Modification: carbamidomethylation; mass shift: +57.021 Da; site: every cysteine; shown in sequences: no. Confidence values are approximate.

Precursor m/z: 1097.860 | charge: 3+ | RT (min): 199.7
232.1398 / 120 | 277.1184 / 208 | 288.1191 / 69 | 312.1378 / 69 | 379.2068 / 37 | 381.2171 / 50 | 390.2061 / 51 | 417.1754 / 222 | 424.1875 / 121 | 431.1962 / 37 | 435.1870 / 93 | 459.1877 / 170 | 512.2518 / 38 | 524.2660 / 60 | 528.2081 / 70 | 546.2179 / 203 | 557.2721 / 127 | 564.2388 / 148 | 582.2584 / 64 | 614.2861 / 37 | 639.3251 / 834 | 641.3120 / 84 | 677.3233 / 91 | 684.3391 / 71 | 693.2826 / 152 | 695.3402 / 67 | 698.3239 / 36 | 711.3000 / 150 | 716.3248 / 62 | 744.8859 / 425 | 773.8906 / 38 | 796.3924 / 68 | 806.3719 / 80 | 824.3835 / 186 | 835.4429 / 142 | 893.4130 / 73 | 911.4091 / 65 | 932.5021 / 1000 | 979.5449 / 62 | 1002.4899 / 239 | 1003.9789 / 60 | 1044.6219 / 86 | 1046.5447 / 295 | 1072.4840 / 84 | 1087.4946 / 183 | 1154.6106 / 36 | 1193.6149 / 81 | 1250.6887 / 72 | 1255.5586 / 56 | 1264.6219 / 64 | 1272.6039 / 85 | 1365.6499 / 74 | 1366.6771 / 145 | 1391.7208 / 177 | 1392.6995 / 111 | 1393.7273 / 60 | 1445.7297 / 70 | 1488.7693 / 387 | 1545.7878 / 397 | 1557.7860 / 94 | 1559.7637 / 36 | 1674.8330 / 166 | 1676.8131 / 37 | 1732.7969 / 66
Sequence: PGHCHQQLNSLPTM[Oxidation]EGPPTFNPPVPYFGR
How sure: probable, 90%
Modifications: oxidation on M14
Elemental formula: C147H215N41O42S2
Monoisotopic mass: 3290.5390 Da
Share of listed intensity explained: 51%
Backbone bonds with an ion: 13 of 28
Neutral mass: 3290.558 Da
Fragment assignments:
y8	932.5021
y5	639.3251
y13²⁺	744.8859
y14	1545.7878
y13	1488.7693
y9	1046.5447
y12	1391.7208
y15	1674.8330
y7	835.4429
internal-PPTFN	557.2721
y2	232.1398
b11	1272.6039
b9	1072.4840
y10	1193.6149
y4-H2O	524.2660
b11-NH3	1255.5586
y3	379.2068

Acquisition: Sample species: Homo sapiens. Recorded for this sample: material: colon mucosa biopsy (sigmoid); clinical group: ulcerative colitis (non-inflamed tissue); method: nanoLC C18, Q Exactive Plus, positive DDA, label-free. These are HCD spectra.